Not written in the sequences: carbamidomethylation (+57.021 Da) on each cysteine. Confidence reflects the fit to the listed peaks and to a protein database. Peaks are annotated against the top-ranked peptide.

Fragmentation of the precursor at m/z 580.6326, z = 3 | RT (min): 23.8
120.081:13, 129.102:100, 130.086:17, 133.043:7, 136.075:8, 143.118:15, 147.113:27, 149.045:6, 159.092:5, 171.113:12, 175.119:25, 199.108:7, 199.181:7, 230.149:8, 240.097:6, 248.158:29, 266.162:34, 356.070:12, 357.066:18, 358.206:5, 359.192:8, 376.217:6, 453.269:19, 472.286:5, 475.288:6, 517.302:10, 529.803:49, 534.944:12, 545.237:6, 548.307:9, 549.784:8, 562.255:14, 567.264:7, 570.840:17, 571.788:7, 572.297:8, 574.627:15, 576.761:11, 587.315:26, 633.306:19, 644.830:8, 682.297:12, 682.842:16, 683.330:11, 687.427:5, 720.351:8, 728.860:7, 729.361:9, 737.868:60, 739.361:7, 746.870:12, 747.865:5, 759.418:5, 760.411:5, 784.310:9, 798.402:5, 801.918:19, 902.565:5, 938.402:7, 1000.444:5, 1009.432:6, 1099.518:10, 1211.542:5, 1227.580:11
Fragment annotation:
147.113  y1 +K
248.158  y2 +T
376.217  y3 +Q
475.288  y4 +V
472.286  y8(2+)
529.803  y9(2+) +D
587.315  y10(2+) +N(deam)
644.830  y11(2+) +D
737.868  y12(2+) +W
801.918  y13(2+) +K
534.944  y13(3+)
266.162  b2 +HK
567.264  b4 +WD
682.297  b5 +N(deam)
576.761  b9(2+)
633.306  b10(2+) +I
682.842  b11(2+) +V
746.870  b12(2+) +Q
129.102  y1-18
130.086  y1-17
230.149  y2-18
358.206  y3-18
359.192  y3-17
728.860  y12-18(2+)
729.361  y12-17(2+)
574.627  prec-18(3+)
545.237  internal-KWDN(deam)
159.092  immonium W
Peptide call: HKWDN(deam)DRAQIVQTK
Certainty: 0.99
Calculated monoisotopic mass: 1738.8751 Da
Error: +0.5 ppm
Bond coverage: 11 of 13
Order taken from the database: R7-Q9

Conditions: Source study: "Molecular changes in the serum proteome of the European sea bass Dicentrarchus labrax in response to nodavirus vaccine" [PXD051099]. Sample species: Dicentrarchus labrax. Experimental condition: material: blood serum. Protease: trypsin. Mass spectrometer: Orbitrap Exploris 480.